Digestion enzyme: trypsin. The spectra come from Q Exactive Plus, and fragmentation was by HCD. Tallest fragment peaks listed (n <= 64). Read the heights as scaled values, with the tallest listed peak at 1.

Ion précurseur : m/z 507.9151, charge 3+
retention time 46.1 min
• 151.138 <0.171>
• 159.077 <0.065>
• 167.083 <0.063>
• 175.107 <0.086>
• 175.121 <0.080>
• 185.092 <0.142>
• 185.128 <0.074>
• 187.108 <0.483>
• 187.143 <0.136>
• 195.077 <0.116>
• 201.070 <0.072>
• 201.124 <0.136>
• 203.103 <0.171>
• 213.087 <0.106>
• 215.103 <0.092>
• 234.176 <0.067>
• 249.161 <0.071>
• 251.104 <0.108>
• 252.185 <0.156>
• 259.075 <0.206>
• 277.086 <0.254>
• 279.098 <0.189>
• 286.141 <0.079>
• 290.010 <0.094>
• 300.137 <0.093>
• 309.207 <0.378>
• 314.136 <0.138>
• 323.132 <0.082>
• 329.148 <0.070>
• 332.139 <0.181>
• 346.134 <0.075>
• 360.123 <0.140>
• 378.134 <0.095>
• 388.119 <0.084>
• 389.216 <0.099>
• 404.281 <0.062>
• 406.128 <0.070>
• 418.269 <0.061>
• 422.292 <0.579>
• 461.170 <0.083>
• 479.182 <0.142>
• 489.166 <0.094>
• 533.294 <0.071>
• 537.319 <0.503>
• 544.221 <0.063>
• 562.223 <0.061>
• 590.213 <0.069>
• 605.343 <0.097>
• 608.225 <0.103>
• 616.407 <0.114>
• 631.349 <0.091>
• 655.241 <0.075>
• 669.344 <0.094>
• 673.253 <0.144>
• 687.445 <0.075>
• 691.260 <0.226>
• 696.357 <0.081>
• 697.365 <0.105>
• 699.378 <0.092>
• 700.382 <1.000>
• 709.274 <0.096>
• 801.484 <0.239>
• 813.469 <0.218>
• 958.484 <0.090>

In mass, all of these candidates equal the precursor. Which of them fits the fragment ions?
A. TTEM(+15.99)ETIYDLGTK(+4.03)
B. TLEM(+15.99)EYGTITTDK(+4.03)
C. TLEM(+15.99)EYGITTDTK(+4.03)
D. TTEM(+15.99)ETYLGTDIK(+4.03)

Choice A, TTEM(+15.99)ETIYDLGTK(+4.03). Per candidate, the matched b and y ions number 11 for A, 1 for B, 2 for C and 8 for D.

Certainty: very strong, 99%
Peak assignments:
* 151.138 = y1
* 159.077 = internal GT
* 175.107 = a2
* 185.092 = b2-H2O
* 203.103 = b2
* 234.176 = y2-H2O
* 251.104 = internal YD-CO
* 252.185 = y2
* 259.075 = internal EM(+15.99)-H2O
* 277.086 = internal EM(+15.99)
* 279.098 = internal YD
* 286.141 = internal DLG
* 309.207 = y3
* 314.136 = b3-H2O
* 360.123 = internal TEM(+15.99)-H2O
* 378.134 = internal TEM(+15.99)
* 388.119 = internal EM(+15.99)E-H2O
* 404.281 = y4-H2O
* 406.128 = internal EM(+15.99)E
* 422.292 = y4
* 461.170 = b4-H2O
* 479.182 = b4
* 537.319 = y5
* 590.213 = b5-H2O
* 608.225 = b5
* 691.260 = b6-H2O
* 700.382 = y6
* 709.274 = b6
* 813.469 = y7